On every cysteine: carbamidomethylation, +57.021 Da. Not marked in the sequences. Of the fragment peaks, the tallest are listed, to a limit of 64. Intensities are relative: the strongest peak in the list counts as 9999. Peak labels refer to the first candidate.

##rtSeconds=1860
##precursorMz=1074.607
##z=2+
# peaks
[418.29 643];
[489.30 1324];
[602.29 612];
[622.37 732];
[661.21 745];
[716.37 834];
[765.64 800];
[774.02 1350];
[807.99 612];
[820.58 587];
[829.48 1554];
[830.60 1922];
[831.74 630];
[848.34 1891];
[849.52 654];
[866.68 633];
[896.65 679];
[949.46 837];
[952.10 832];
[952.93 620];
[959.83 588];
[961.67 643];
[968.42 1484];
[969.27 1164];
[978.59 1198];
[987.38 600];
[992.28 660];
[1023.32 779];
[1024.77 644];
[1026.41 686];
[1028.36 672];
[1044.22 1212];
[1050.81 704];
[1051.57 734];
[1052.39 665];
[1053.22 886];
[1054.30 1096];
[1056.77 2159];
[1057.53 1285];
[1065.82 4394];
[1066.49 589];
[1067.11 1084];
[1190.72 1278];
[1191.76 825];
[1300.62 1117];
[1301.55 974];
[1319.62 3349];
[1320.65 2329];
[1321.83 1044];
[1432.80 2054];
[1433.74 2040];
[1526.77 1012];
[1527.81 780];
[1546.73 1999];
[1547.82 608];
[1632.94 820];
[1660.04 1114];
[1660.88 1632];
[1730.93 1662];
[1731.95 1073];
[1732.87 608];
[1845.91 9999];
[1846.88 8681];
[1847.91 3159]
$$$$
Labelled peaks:
* 418.29 = y4
* 489.30 = y5
* 602.29 = y6
* 716.37 = y7
* 829.48 = y8
* 1300.62 = y12
* 1526.77 = y14
* 968.42 = y18^2+
* 622.37 = b6
* 848.34 = b8
* 949.46 = b9
* 1190.72 = b11
* 1319.62 = b12
* 1432.80 = b13
* 1546.73 = b14
* 774.02 = b14^2+
* 1660.04 = b15
* 1730.93 = b16
* 1845.91 = b17
* 952.10 = b18^2+
* 820.58 = a8
* 830.60 = b15^2+ or b8-H2O
* 1065.82 = prec-H2O^2+
* 849.52 = b8 isotope
* 1191.76 = b11 isotope
* 1301.55 = y12 isotope
* 1320.65 = b12 isotope
* 1433.74 = b13 isotope
* 1527.81 = y14 isotope
* 1547.82 = b14 isotope
* 1731.95 = b16 isotope
* 1846.88 = b17 isotope
Hits:
1) VLGPVRPETQLELNIADGVK 99%
Modified residues: none | Molecular formula: C95H162N26O30 | Calculated monoisotopic mass: 2147.1950 Da | Intensity explained: 67% | Observed mass: 2147.199 Da | Residues whose order the peaks leave open: V1-L2, G3-R6, P7-E8, Q10-L11, V19-K20

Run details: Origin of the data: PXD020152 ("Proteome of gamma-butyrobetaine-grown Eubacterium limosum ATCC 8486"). The sample is from Eubacterium limosum. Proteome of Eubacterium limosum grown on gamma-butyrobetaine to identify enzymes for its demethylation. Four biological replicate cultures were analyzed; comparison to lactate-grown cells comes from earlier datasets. Conditions of this sample: strain: ATCC 8486; genome: CP019962.1; material: cells; treatment: gamma-butyrobetaine as growth substrate; dose: 50 mM; medium: defined anaerobic low salt medium. Protease: trypsin. Data were collected on Orbitrap Fusion. Fragment tolerance: 0.5 m/z.